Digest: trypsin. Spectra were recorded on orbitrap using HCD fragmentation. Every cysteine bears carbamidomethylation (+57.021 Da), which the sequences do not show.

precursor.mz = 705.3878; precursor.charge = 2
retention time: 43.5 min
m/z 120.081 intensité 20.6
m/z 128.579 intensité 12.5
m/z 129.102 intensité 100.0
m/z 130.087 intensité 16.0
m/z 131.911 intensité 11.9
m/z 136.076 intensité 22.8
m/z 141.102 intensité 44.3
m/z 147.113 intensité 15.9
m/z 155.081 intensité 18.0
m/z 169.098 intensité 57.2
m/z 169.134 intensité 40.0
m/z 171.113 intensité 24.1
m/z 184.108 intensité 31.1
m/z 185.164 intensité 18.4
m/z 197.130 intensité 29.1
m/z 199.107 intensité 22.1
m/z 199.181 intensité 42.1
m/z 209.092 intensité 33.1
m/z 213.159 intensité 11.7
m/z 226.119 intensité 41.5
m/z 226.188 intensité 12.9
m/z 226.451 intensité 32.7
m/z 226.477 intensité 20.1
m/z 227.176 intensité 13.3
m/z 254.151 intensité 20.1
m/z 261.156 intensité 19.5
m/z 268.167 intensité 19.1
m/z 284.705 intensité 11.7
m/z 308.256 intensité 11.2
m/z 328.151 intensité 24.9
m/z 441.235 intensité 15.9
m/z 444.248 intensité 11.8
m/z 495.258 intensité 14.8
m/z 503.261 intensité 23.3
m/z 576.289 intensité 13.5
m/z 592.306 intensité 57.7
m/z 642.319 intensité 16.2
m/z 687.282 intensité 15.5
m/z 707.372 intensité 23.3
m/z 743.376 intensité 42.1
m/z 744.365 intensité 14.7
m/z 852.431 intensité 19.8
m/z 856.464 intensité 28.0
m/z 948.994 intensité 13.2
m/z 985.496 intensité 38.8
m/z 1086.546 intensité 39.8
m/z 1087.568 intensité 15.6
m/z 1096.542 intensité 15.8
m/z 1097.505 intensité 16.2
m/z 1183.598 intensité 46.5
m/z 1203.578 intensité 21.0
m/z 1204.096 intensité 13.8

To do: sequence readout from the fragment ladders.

The precursor has m/z 705.3878 and charge 2+, which gives a neutral mass of 1408.761 Da.

y ladder, read from the C-terminal end, beginning with water plus a proton (19.018):
y1 147.113: +128.095 = K
y? 495.258: +348.145 = an unassigned stretch
y? 642.319: +147.061 = F
y? 743.376: +101.057 = T
y? 856.464: +113.088 = L/I
y? 985.496: +129.032 = E
y? 1086.546: +101.050 = T
y? 1183.598: +97.052 = P
Final y -> MH+: 226.17 = possibly L/I + L/I

These steps get as far as <226.17>PTELTF<348.145>K, leaving the gaps open. L stands for leucine or isoleucine, which have the same mass.

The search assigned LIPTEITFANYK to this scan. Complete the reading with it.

226.17 Da is LI, whose residues add up to 226.168.
348.145 Da is ANY, whose residues add up to 348.143.
Calculated mass 1408.760 Da; observed 1408.761 Da.

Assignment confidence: near certain
Annotated peaks: y1-H2O = 129.102; y10^2+ = 592.306; y10 = 1183.598; a2 = 199.181; y6 = 743.376; y9 = 1086.546; y8 = 985.496; y7 = 856.464; internal PTE = 328.151; Y immonium = 136.076; F immonium = 120.081; y5 = 642.319; y1-NH3 = 130.087; y1 = 147.113; internal IPTE = 441.235; y4 = 495.258; b2 = 227.176